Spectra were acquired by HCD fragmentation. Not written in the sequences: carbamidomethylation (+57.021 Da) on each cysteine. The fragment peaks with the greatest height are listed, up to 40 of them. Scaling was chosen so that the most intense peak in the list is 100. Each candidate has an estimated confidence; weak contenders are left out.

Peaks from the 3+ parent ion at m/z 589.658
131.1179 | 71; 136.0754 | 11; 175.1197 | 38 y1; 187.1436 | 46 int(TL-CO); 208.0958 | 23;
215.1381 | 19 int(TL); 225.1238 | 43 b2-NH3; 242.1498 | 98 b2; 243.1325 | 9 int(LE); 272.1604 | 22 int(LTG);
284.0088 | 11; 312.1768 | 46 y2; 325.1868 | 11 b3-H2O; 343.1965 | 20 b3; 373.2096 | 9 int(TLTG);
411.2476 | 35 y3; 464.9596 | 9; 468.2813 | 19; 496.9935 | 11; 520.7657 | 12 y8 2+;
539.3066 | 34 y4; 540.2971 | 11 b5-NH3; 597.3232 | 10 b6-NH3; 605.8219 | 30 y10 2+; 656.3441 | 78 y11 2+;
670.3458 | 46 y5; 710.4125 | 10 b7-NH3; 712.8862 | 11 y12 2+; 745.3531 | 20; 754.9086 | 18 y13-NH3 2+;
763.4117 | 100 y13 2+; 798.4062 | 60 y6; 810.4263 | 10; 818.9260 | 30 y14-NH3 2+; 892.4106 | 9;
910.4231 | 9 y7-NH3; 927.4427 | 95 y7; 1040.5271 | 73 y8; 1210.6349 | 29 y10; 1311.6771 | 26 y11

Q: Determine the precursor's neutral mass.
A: Neutral mass: 1765.952 Da; formula: (m/z − 1.00728) × 3.

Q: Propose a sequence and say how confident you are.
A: LQTLTGLLEQMQVHR
Estimated confidence: high
Alternatives: -

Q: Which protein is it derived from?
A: 5'-nucleotidase domain-containing protein 3 (NT5DC3, Q86UY8), residues 432 to 446.

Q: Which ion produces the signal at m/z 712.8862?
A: m/z 712.8862 is assigned as y12 2+, that is, the last 12 residues (LTGLLEQMQVHR), charge 2+.